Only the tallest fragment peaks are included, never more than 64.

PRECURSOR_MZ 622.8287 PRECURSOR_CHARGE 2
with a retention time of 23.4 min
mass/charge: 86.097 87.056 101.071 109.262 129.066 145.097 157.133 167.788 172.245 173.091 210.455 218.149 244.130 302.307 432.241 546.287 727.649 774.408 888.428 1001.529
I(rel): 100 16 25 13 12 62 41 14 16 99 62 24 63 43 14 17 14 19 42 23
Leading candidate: TAAINDLNVDAK (very high)
Calculated mass: 1243.6408 Da; Intensity explained: 67%; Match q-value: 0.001; Protein match: Uncharacterized protein (G6F51_010061, A0A9P6Y2J3); Protein positions: 69-80; Taxon: Rhizopus oryzae; Observed mass: 1243.643 Da; Stretches of unproven order: T1-A2, D6-L7, V9-D10, A11-K12
Peaks accounted for: 86.097 L/I immonium, 87.056 N immonium, 145.097 a(2)+, 173.091 b(2)+, 218.149 y(2)+, 244.130 b(3)+, 432.241 y(4)+, 546.287 y(5)+, 774.408 y(7)+, 888.428 y(8)+, 1001.529 y(9)+

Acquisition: Organisms in this study: Hordeum vulgare and Rhizopus arrhizus. Experimental condition: treatment: solid-state fermentation with Rhizopus oryzae; material: brewer's spent grain. Proteins were cut into peptides with trypsin. Instrument = Q Exactive HF; fragmentation = HCD.